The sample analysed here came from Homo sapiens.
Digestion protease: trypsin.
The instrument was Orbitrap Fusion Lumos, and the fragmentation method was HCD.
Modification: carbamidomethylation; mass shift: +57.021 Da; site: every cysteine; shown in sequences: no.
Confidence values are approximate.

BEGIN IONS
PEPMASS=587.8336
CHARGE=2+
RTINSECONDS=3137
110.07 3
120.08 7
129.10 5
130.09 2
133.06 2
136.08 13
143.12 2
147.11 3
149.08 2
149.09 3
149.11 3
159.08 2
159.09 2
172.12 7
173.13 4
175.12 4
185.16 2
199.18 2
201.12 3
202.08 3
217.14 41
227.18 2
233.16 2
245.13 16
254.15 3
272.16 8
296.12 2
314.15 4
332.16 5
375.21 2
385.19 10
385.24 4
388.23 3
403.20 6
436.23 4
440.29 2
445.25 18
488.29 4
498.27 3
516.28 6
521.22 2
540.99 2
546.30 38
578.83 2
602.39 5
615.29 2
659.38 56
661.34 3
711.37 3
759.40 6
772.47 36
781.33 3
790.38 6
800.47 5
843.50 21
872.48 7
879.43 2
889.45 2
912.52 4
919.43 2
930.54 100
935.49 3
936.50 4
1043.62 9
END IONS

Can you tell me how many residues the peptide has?
11 residues.

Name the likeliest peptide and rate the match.
MLSALLTGVNR
Confidence: 99%

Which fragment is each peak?
ion	m/z
int(SA)	159.08
int(LS-CO)	173.13
y1	175.12
int(LL-CO)	199.18
int(LS)	201.12
a2	217.14
int(LL)	227.18
b2	245.13
int(LSA-H2O)	254.15
int(LSA)	272.16
b3-H2O	314.15
b3	332.16
a4	375.21
b4-H2O	385.19
int(LSAL)	385.24
y3	388.23
b4	403.20
y4	445.25
a5	488.29
b5-H2O	498.27
b5	516.28
y5	546.30
precursor-H2O++	578.83
y6	659.38
y7	772.47
y8	843.50
y9-H2O	912.52
y9	930.54
y10	1043.62